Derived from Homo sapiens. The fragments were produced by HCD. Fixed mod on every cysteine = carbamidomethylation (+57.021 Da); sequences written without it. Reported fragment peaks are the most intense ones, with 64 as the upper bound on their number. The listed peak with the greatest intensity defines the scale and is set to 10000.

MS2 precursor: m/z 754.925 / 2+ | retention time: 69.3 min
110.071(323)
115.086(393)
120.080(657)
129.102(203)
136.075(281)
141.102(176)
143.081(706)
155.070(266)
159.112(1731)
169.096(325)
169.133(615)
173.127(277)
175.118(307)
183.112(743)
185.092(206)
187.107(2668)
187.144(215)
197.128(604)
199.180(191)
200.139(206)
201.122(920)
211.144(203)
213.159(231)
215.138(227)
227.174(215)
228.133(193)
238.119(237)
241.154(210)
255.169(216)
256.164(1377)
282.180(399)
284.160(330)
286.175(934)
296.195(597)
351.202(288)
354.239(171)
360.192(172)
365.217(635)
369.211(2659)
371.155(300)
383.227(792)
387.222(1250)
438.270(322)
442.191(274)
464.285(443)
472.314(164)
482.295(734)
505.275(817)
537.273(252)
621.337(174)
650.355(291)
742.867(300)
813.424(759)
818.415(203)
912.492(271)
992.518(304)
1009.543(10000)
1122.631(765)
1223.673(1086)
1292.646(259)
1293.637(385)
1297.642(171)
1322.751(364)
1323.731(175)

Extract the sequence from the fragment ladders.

With a charge of 2+, the precursor at m/z 754.925 amounts to 1507.835 Da as a neutral molecule.

With water plus a proton (19.018) as the starting point, the y ladder from the C-terminus reads:
y1 175.118: +156.100 = R
y(n) 537.273: +362.155 = a gap (residues unknown)
y(n) 650.355: +113.082 = L/I
y(n) 813.424: +163.069 = Y
y(n) 912.492: +99.068 = V
y(n) 1009.543: +97.051 = P
y(n) 1122.631: +113.088 = L/I
y(n) 1223.673: +101.042 = T
y(n) 1322.751: +99.078 = V
MH+ - last y ion: 186.09 = tentatively W, or S + V, order unknown

b ladder, read from the N-terminal end, beginning with a proton (1.007):
b2 187.107: +186.100 = tentatively S + V, order unknown
b3 286.175: +99.068 = V
b4 387.222: +101.047 = T

These singly charged ions give only part of the sequence: <186.100>VTLPVYL<362.155>R. Leu and Ile weigh the same, so both are written L.

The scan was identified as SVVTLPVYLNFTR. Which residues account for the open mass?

- SV: calculated 186.100, observed 186.100
- NFT: calculated 362.159, observed 362.155
The whole peptide comes to 1507.840 Da, against 1507.835 measured.

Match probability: 0.99
Ion assignments: [(1009.543, "y8"), (187.107, "b2"), (369.211, "b4-H2O"), (159.112, "a2"), (387.222, "b4"), (1223.673, "y10"), (286.175, "b3"), (201.122, "int VT"), (505.275, "y8^2"), (1122.631, "y9"), (813.424, "y6"), (183.112, "int VT-H2O"), (482.295, "b5-H2O"), (120.080, "imm(F)"), (169.133, "int PV-CO"), (197.128, "int PV"), (1322.751, "y11"), (169.096, "b2-H2O"), (175.118, "y1"), (992.518, "y8-NH3"), (650.355, "y5"), (136.075, "imm(Y)"), (173.127, "int VT-CO"), (912.492, "y7"), (537.273, "y4"), (215.138, "int TL"), (187.144, "int TL-CO"), (200.139, "int LN-CO"), (211.144, "int LP"), (228.133, "int LN"), (360.192, "int PVY")]